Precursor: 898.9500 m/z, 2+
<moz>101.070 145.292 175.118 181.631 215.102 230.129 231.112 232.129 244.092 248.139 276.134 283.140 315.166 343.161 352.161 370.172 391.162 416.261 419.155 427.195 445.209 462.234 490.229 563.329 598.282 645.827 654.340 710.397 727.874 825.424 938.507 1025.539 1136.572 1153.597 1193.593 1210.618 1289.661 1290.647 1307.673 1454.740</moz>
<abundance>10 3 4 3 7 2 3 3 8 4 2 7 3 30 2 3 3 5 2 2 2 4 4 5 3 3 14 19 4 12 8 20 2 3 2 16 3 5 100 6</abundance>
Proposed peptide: VDQFPGQSIDFFGALR (confidence 99%)
Mods: none
Calculated mass: 1795.8893 Da
Mass error: -2.2 ppm
Matched intensity: 94%
Backbone bonds with an ion: 12 of 15
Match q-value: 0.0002
Measured neutral mass: 1795.885 Da
Termini: one end was not made by the enzyme
Residues whose order the peaks leave open: V1-D2, G13-L15
Annotated peaks: 101.070 -> immonium Q, 175.118 -> y1, 215.102 -> b2, 244.092 -> int. DQ, 248.139 -> int. QF-CO, 276.134 -> int. QF, 283.140 -> int. PGQ, 315.166 -> a3, 343.161 -> b3, 370.172 -> int. PGQS, 391.162 -> int. DQF, 416.261 -> y4, 462.234 -> a4, 490.229 -> b4, 563.329 -> y5, 598.282 -> int. PGQSID, 645.827 -> y12-NH3²⁺, 654.340 -> y12²⁺, 710.397 -> y6, 727.874 -> y13²⁺, 825.424 -> y7, 938.507 -> y8, 1025.539 -> y9, 1136.572 -> y10-NH3, 1153.597 -> y10, 1193.593 -> y11-NH3, 1210.618 -> y11, 1289.661 -> y12-H2O, 1290.647 -> y12-NH3, 1307.673 -> y12, 1454.740 -> y13

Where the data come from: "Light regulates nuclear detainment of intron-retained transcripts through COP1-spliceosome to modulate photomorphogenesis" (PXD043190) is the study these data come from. organism=Arabidopsis thaliana. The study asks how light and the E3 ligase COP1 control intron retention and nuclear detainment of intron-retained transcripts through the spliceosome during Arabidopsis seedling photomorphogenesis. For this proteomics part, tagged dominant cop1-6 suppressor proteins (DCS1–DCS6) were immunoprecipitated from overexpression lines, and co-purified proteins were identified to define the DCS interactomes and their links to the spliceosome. Conditions of this sample: genotype: DCS2 overexpression (YFP tag); treatment: immunoprecipitation bait DCS2 (YFP tag). Digest: trypsin. The instrument was Orbitrap Fusion, and the fragmentation method was HCD.